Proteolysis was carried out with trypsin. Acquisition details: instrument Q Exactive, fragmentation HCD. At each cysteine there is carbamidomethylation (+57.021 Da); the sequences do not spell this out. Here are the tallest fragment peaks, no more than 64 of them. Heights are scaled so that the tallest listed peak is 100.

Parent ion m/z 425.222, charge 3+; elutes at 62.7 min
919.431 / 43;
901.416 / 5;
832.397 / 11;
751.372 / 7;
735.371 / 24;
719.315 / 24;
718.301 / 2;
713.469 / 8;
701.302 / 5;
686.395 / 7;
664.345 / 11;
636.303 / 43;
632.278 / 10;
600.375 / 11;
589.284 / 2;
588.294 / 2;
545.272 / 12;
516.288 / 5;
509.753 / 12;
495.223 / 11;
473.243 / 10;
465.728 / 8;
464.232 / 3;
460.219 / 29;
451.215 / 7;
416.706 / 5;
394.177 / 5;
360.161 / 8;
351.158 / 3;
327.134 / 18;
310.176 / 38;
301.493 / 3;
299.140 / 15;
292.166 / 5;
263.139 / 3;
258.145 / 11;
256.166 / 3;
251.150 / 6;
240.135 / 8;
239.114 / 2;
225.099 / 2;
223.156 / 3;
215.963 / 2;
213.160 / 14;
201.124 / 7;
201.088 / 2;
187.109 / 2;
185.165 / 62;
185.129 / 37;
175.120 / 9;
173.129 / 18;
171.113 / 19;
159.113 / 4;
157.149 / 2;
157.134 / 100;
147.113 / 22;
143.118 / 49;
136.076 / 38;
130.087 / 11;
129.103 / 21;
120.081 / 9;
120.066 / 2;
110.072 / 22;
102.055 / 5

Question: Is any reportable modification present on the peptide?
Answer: No, nothing to report.

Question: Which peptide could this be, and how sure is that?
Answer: AVAISLSHTSCK (99%)

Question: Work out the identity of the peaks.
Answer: a2 143.118, y8 919.431, y8++ 460.219, y6 719.315, y1 147.113, H immonium 110.072, y1-H2O 129.103, b2 171.113, y4 495.223, y7 832.397, y1-NH3 130.087, y5 632.278, y6++ 360.161, y8-H2O++ 451.215, y3 394.177, y8-H2O 901.416, y7++ 416.706, y6-H2O 701.302, y6-H2O++ 351.158

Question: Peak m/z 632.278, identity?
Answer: You are looking at y5 at m/z 632.278, which corresponds to the last 5 residues (HTSCK), charge 1+.

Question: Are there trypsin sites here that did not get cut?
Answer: None.